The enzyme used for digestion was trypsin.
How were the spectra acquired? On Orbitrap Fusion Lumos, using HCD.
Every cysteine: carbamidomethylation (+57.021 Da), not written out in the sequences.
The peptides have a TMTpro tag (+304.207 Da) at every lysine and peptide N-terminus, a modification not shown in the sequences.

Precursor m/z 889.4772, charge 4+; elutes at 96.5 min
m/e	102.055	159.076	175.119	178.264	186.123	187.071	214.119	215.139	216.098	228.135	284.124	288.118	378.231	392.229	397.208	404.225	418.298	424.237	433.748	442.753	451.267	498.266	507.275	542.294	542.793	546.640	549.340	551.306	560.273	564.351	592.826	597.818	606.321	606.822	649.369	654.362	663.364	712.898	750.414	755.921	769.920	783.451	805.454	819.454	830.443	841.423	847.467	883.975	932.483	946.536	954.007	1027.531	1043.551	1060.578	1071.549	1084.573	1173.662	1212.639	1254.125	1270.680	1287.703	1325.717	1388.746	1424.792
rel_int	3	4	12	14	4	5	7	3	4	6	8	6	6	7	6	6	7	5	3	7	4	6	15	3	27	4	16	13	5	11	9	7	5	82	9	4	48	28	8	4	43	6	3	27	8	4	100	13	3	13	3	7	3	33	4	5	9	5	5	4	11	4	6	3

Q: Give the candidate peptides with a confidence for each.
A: IMPHTEAQIVNVETGELTNLNVPGELYIR (99%)

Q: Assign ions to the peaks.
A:
  102.055 imm(E)
  159.076 int TG
  175.119 y1
  186.123 int VN-CO
  187.071 int GE
  214.119 int VN
  215.139 int LT
  216.098 int TN
  228.135 int NL
  284.124 int PGE
  288.118 int ETG
  392.229 b4++
  397.208 int PGEL
  418.298 b1
  424.237 y7++
  433.748 b5-H2O++
  442.753 b5++
  451.267 y3
  498.266 b6-H2O++
  507.275 b6++
  542.793 b7++
  549.340 b2
  560.273 int PGELY
  564.351 y4
  597.818 b8-H2O++
  606.822 b8++
  654.362 b9-H2O++
  663.364 b9++
  712.898 b10++
  750.414 y6
  769.920 b11++
  783.451 b4
  819.454 b12++
  830.443 y7-NH3
  847.467 y7
  883.975 b13++
  946.536 y8
  954.007 b15-H2O++
  1027.531 b16++
  1043.551 y9-NH3
  1060.578 y9
  1084.573 b7
  1173.662 y10
  1212.639 b8
  1270.680 y11-NH3
  1287.703 y11
  1325.717 b9
  1388.746 y12
  1424.792 b10

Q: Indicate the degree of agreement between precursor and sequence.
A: Against the calculated m/z of 889.4767, the error is +0.6 ppm.